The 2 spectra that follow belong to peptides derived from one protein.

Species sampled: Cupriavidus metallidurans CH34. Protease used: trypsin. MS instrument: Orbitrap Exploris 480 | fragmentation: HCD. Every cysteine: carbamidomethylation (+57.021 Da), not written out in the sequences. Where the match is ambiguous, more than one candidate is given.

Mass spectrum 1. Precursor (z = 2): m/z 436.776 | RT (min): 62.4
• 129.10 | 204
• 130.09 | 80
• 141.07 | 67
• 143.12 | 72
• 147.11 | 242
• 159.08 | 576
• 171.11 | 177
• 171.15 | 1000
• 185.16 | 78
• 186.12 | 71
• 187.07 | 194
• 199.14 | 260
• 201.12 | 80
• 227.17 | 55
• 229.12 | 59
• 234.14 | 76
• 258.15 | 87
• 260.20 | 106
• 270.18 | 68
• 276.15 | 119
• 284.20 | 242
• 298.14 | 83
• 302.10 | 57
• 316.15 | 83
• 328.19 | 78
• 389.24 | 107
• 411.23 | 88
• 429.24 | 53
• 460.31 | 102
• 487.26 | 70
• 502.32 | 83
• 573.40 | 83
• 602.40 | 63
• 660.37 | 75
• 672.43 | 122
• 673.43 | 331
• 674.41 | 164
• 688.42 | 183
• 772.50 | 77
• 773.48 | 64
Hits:
1. VVLDVISK | high
Peak identities: y1-H2O at 129.10, y1-NH3 at 130.09, y1 at 147.11, a2 at 171.15, b2 at 199.14, y2 at 234.14, internal VLD at 328.19, y6 at 674.41, y7 at 773.48
Likely co-fragmented peptide: DADLSLIK [z=2] - b2 at 187.07, y2 at 260.20, b3 at 302.10, y4 at 460.31, y5 at 573.40, y6 at 688.42

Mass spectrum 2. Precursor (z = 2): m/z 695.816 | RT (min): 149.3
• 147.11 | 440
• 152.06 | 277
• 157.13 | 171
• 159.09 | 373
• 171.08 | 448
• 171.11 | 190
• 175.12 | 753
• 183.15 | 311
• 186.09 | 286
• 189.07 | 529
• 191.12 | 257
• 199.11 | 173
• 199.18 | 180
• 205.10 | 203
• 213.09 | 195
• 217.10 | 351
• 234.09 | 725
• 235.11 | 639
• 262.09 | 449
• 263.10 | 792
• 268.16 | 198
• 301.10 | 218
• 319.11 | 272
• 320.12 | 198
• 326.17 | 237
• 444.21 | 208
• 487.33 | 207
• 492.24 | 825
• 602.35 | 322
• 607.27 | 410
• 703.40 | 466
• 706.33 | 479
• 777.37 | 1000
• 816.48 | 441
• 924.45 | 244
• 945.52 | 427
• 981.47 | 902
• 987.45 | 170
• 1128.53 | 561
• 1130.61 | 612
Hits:
1. FDFGFAVDWMR | high
Peak identities: imm. W at 159.09, internal AV at 171.11, y1 at 175.12, internal FG at 205.10, a2 at 235.11, b2 at 263.10, y3 at 492.24, y4 at 607.27, y5 at 706.33, y6 at 777.37, y7 at 924.45, y8 at 981.47, y9 at 1128.53

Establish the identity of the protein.
NADP oxidoreductase, coenzyme F420-dependent:6-phosphogluconate dehydrogenase, NAD-binding (Rmet_4459, Q1LEV2).

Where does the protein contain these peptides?
VVLDVISK (204-211), FDFGFAVDWMR (231-241).

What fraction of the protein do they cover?
19 out of 291 residues (7%).